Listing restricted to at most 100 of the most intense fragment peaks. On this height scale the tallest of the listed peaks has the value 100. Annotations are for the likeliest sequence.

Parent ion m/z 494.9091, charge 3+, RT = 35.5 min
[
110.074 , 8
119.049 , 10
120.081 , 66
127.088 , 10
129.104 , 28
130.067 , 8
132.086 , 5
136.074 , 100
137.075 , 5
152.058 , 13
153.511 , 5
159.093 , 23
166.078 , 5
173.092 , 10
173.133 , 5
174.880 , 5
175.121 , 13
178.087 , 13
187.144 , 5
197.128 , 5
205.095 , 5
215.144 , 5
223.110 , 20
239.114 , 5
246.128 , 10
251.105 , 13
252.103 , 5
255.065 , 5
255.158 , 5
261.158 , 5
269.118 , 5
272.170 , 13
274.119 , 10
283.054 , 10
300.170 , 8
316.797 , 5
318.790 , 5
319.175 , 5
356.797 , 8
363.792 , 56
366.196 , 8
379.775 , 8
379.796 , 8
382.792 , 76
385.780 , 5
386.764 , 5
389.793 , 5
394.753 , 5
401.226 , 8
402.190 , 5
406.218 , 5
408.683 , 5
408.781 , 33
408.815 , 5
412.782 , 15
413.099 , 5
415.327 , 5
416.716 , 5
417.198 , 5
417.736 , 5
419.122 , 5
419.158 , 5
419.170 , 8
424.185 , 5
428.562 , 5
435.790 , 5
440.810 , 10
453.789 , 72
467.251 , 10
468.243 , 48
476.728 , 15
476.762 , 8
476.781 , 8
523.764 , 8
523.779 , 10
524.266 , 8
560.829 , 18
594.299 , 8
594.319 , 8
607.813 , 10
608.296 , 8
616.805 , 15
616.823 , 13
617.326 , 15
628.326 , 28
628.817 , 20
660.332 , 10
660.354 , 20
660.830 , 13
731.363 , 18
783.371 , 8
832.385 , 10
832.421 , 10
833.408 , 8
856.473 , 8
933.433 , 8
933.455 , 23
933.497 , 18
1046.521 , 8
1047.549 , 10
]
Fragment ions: 110.074 is immonium H; 120.081 is immonium F; 136.074 is immonium Y; 137.075 is immonium Y iso1; 159.093 is immonium W; 175.121 is y1; 223.110 is a2; 251.105 is b2; 252.103 is b2 iso1; 366.196 is y6²⁺; 401.226 is WLT internal; 416.716 is y7²⁺; 419.170 is b3-H2O; 467.251 is y8²⁺; 523.779 is y9²⁺; 594.299 is y5; 607.813 is y10-H2O²⁺; 608.296 is y10-NH3²⁺; 616.805 is y10²⁺; 660.332 is y11²⁺; 660.830 is y11²⁺ iso1; 731.363 is y6; 832.421 is y7; 933.455 is y8; 1046.521 is y9
Leading candidate: YSWLTTHNSFAR, probability 0.99
Chemical formula: C68H95N19O19; Calculated mass: 1481.7052 Da; Bond coverage: 8 of 11; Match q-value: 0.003; Residues the ladder does not order: N8-A11

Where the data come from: Sample from Cannabis sativa. Sample details: material: hypocotyl; treatment: control. Protease: trypsin. How were the spectra acquired? On TripleTOF 6600, using CID.